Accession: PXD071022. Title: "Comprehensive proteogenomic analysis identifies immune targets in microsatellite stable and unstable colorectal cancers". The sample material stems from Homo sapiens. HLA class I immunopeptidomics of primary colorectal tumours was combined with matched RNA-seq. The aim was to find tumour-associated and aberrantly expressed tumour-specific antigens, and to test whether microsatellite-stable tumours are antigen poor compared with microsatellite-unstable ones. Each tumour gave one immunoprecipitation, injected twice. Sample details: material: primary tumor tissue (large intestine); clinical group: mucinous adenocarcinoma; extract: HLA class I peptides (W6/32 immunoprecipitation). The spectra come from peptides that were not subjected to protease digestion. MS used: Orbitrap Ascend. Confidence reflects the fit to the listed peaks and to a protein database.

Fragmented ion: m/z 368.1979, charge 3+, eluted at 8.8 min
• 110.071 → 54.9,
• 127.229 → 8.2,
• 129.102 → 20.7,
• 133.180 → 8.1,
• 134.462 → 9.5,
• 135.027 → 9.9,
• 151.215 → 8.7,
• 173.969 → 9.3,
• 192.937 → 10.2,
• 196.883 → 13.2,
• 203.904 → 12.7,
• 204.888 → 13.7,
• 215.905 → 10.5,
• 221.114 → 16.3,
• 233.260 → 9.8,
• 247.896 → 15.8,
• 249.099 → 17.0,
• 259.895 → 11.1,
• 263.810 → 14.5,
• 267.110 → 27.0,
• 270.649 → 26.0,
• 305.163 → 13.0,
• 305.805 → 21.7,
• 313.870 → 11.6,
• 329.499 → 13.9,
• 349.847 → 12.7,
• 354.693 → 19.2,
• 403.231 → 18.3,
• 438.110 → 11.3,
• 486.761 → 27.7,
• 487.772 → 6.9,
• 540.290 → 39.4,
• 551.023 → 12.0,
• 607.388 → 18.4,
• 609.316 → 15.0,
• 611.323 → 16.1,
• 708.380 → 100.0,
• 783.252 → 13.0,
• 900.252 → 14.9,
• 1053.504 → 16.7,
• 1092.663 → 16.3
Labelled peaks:
y3+ 403.231
y4+ 540.290
y4++ 270.649
y5+ 611.323
y6+ 708.380
y6++ 354.693
immonium H 110.071
Likeliest peptide: KEHPAHERV (confidence 0.99)
Calculated monoisotopic mass: 1101.5679 Da | Bond coverage: 4 of 8 | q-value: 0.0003 | Species: Homo sapiens | Measured neutral mass: 1101.572 Da